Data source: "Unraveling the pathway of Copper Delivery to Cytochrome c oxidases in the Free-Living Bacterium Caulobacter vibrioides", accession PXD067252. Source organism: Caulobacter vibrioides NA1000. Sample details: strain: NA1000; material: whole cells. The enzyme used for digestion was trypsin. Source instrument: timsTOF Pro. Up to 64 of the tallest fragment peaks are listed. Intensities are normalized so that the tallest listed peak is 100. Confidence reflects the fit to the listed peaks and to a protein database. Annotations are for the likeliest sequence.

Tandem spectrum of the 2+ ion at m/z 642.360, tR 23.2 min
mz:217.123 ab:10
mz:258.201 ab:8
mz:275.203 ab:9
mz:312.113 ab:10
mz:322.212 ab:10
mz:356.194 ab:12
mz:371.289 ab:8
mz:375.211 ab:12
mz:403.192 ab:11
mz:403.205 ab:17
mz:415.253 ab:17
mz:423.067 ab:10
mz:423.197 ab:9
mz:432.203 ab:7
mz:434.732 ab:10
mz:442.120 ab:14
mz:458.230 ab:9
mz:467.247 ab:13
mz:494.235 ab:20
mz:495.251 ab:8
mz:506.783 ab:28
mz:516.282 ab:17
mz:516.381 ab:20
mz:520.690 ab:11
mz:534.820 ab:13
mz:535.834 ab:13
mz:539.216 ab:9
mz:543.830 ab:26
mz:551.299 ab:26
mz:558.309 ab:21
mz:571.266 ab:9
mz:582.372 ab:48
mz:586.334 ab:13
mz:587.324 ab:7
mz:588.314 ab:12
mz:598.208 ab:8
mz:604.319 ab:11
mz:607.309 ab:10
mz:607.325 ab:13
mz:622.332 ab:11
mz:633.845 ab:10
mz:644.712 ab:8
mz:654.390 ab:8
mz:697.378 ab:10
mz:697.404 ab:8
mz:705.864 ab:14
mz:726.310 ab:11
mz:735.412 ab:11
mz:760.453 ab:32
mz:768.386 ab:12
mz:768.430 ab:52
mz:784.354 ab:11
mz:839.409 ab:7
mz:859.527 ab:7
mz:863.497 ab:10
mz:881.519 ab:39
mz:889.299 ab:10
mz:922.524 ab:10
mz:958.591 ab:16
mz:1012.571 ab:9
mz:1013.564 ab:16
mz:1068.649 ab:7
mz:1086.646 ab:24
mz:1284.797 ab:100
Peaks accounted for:
- y2, 275.20
- y5, 582.37
- y6, 697.40
- y7, 768.43
- y8, 881.52
- y9, 1012.57
- y9++, 506.78
- b4, 403.21
- b5, 516.28
- b6, 587.32
- b8, 839.41
- y8-H2O, 863.50
- p-NH3++, 633.85
- DHGL internal, 423.20
Call: LGTMLADHGLKK [almost certain]
Modifications: none | Molecular formula: C56H98N16O16S | Monoisotopic mass: 1282.7067 Da | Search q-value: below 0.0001